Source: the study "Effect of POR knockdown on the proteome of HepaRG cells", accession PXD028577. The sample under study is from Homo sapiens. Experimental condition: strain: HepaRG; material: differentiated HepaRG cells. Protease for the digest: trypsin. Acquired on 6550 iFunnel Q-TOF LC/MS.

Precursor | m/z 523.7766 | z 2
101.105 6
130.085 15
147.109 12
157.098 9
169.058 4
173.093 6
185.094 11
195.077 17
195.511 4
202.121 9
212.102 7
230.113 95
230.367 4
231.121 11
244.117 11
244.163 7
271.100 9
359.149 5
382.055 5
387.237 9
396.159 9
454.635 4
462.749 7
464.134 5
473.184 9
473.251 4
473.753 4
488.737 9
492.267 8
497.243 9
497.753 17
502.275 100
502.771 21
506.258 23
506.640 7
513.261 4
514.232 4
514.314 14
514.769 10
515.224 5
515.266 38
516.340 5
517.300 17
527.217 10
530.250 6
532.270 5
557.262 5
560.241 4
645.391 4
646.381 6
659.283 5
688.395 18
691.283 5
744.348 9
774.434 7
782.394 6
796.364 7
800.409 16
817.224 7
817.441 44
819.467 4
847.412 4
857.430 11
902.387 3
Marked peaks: 517.300 -> y4; 688.395 -> y5; 817.441 -> y6; 473.251 -> y7++; 230.113 -> b2; 359.149 -> b3; 530.250 -> b4; 130.085 -> y1-NH3; 800.409 -> y6-NH3; 212.102 -> b2-H2O; 202.121 -> a2; 514.769 -> precursor-H2O++; 515.266 -> precursor-NH3++; 473.753 -> y7++ iso1
What it could be:
#1 TQEK[+43.0058]EQIK, 85%
Theoretical neutral mass: 1045.5404 Da; Error: -1.7 ppm; Intensity explained: 37%; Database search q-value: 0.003; Measured neutral mass: 1045.539 Da; Order not fixed by the main ion series: E5-K8